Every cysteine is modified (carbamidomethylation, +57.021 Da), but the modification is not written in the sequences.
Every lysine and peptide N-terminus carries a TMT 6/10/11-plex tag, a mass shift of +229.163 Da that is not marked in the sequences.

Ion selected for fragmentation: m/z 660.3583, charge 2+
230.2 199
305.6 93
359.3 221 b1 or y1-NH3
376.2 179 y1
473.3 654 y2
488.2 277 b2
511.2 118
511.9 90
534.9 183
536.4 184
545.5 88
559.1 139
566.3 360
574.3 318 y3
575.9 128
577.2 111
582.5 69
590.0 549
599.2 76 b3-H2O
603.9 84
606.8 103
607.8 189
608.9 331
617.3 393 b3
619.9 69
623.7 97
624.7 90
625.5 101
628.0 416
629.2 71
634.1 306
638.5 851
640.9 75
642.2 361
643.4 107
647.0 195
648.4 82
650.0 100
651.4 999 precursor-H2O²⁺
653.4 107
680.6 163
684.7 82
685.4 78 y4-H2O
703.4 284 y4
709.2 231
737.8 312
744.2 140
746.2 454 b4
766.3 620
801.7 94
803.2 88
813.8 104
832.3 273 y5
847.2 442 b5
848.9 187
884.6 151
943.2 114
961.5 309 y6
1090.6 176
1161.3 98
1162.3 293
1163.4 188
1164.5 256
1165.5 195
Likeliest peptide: EEEETPK [secure, 99%]
Backbone bonds with an ion: 6 of 6

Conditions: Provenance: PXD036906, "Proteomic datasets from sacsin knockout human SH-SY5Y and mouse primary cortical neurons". The specimen is from Mus musculus. The protease here was trypsin. Peptides were fragmented with CID. Expect fragment mass errors of up to 0.5 m/z.